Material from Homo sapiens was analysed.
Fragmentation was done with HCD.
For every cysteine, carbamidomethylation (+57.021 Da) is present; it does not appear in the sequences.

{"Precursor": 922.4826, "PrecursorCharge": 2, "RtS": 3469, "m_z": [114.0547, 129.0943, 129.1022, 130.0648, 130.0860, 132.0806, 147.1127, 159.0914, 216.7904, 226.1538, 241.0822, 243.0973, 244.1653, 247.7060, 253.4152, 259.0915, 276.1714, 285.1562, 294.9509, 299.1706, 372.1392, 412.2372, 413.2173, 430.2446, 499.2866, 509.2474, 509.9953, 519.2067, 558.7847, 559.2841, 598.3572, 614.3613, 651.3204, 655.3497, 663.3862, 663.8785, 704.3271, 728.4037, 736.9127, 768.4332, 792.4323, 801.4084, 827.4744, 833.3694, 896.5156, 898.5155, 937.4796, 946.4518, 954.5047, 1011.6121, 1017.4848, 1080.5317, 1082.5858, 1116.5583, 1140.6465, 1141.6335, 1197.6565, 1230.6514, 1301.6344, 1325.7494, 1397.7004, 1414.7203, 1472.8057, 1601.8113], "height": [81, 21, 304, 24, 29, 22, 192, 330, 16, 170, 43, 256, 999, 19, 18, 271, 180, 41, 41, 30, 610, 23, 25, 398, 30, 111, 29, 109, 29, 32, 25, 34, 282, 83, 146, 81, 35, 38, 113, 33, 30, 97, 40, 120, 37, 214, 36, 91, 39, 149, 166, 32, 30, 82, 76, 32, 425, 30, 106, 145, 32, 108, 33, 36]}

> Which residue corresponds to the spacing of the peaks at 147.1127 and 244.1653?
The gap comes to 97.0526. The residue that fits is proline (P), residue mass 97.0528.

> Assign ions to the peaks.
mz,ion
147.1127,y1 +K
244.1653,y2 +P
430.2446,y3 +W
614.3613,y5 +AL
728.4037,y6 +N
827.4744,y7 +V
898.5155,y8 +A
1011.6121,y9 +I
1140.6465,y10 +E
1197.6565,y11 +G
1325.7494,y12 +K
663.3862,y12²⁺
1472.8057,y13 +F
736.9127,y13²⁺
114.0547,b1 +[+42.0106]-A
243.0973,b2 +E
372.1392,b3 +E
519.2067,b4 +F
704.3271,b6 +KG
833.3694,b7 +E
946.4518,b8 +I
1017.4848,b9 +A
509.2474,b9²⁺
1116.5583,b10 +V
558.7847,b10²⁺
1301.6344,b12 +NA
651.3204,b12²⁺
1414.7203,b13 +L
129.1022,y1-H2O
130.0860,y1-NH3
226.1538,y2-H2O
412.2372,y3-H2O
413.2173,y3-NH3
792.4323,y14-H2O²⁺
1397.7004,b13-NH3
241.0822,int EE-H2O
259.0915,int EE
276.1714,int FK
285.1562,int AVN
299.1706,int NAL
159.0914,immonium W
559.2841,b10²⁺ M+1

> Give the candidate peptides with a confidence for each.
[+42.0106]-AEEFKGEIAVNALWPK (near certain)

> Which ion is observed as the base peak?
mz=244.1653; ion=y2; description=the last 2 residues (PK), charge 1+

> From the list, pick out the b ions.
b1, b2, b3, b4, b6, b7, b8, b9, b10, b12 and b13.

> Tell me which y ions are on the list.
y1, y2, y3, y5, y6, y7, y8, y9, y10, y11, y12 and y13.